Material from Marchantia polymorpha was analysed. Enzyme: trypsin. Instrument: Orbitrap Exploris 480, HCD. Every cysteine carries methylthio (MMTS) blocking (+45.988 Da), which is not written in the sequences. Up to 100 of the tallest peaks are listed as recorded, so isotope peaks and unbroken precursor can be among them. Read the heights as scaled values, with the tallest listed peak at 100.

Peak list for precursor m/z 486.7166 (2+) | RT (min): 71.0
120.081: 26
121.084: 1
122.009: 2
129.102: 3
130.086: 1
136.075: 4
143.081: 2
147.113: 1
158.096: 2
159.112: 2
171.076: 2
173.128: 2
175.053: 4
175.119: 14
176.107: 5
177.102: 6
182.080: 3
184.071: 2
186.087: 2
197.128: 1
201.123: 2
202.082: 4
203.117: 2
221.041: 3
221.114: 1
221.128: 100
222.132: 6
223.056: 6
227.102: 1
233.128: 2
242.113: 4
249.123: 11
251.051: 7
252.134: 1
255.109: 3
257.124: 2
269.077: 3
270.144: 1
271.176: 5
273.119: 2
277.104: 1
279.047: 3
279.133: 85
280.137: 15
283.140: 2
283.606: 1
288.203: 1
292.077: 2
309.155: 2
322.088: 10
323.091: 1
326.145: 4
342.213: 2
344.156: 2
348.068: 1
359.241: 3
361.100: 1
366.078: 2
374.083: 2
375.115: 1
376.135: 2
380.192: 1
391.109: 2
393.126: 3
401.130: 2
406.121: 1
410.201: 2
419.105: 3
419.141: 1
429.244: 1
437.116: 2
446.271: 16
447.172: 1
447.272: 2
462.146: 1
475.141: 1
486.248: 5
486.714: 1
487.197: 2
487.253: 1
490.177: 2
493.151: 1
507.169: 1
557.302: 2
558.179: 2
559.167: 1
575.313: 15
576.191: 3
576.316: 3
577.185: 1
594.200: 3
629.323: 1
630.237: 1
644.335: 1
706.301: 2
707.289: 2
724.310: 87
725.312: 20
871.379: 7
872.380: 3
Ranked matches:
1. TFCESALR	high
Calculated monoisotopic mass: 971.4205 Da
Mass error: -1.9 ppm
Bond coverage: 7 of 7
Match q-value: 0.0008
Species: Marchantia polymorpha
Neutral mass: 971.419 Da
Labelled peaks:
a2: 221.128
y6: 724.310
F immonium: 120.081
y6 isotope: 725.312
y4: 446.271
y5: 575.313
y1: 175.119
b2: 249.123
internal-CE-CO: 251.051
y7: 871.379
a2 isotope: 222.132
y2-NH3: 271.176
y7 isotope: 872.380
internal-CE: 279.047
y3: 359.241
y5 isotope: 576.316
y6-H2O: 706.301
y5-H2O: 557.302
internal-CES: 366.078
internal-CESA: 437.116
y6-NH3: 707.289
y4 isotope: 447.272
y3-NH3: 342.213
y2: 288.203
prec(2+): 486.714
internal-CES-H2O: 348.068
F immonium isotope: 121.084
y4-NH3: 429.244